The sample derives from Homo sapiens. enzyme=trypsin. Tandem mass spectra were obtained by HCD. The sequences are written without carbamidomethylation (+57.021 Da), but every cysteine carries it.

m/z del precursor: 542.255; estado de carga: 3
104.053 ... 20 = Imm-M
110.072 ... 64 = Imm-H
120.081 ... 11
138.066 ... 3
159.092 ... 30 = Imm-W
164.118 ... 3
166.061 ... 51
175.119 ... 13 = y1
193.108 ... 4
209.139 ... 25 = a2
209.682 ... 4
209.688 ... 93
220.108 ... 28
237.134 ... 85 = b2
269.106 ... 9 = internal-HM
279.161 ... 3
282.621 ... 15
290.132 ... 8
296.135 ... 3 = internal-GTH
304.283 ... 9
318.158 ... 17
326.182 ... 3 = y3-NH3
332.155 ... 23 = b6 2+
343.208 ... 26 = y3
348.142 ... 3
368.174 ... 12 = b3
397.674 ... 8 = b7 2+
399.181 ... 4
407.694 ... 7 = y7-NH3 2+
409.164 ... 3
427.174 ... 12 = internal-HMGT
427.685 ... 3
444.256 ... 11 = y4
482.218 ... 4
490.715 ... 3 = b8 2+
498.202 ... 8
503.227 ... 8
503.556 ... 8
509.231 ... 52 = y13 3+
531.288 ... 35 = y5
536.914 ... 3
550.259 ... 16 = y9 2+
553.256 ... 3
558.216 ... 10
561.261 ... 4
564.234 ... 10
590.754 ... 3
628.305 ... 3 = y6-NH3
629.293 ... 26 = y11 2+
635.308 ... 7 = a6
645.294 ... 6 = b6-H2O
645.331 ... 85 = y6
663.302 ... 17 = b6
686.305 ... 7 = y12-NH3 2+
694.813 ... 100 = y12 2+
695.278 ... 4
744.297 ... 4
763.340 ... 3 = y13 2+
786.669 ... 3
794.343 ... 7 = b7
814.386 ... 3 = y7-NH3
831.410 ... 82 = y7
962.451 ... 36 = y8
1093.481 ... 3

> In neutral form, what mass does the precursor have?
1623.743 Da, calculated as (m/z − 1.00728) × 3.

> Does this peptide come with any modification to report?
Nope.

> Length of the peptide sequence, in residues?
Residue count: 14.

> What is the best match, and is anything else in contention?
* VHMGTHMWNSTPAR (confidence 99%)